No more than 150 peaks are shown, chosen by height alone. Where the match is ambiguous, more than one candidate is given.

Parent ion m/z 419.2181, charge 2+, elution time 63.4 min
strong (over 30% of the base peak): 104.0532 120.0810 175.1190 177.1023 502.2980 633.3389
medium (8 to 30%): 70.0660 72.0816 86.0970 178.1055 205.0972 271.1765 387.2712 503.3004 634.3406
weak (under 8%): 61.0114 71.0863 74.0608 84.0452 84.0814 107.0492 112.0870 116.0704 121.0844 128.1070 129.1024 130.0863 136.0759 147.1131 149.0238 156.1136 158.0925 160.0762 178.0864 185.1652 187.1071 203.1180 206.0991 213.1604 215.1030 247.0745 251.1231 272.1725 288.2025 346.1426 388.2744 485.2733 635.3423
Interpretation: GFMDVLR, very high, 99%
PTMs: none
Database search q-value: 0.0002
Precursor neutral mass: 836.422 Da
Order not fixed by the main ion series: G1-F2
Peak assignments: 120.0810 -> Imm-F | 177.1023 -> a2 | 104.0532 -> Imm-M | 633.3389 -> y5 | 502.2980 -> y4 | 175.1190 -> y1 | 387.2712 -> y3 | 86.0970 -> Imm-L/I | 72.0816 -> Imm-V | 634.3406 -> y5+i | 205.0972 -> b2 | 178.1055 -> a2+i | 503.3004 -> y4+i | 271.1765 -> y2-NH3 | 121.0844 -> Imm-F+i | 247.0745 -> MD internal | 288.2025 -> y2 | 388.2744 -> y3+i | 346.1426 -> MDV internal | 158.0925 -> y1-NH3 | 635.3423 -> y5+2i | 112.0870 -> Imm-R-NH3 | 215.1030 -> DV internal | 185.1652 -> VL-CO internal | 213.1604 -> VL internal | 187.1071 -> DV-CO internal | 485.2733 -> y4-NH3 | 206.0991 -> b2+i

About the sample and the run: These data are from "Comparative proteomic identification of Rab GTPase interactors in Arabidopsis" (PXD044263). The sample comes from Arabidopsis thaliana. The sample: strain: Col-0; material: roots; treatment: naphthyl acetic acid; dose: 5 µM; time: 3 days after treatment (17 days growth); medium: 0.3x Murashige and Skoog, 1% sucrose, liquid; extract: anti-GFP co-immunoprecipitation of crosslinked microsomes. Proteins were digested with trypsin. Data acquired on Q Exactive.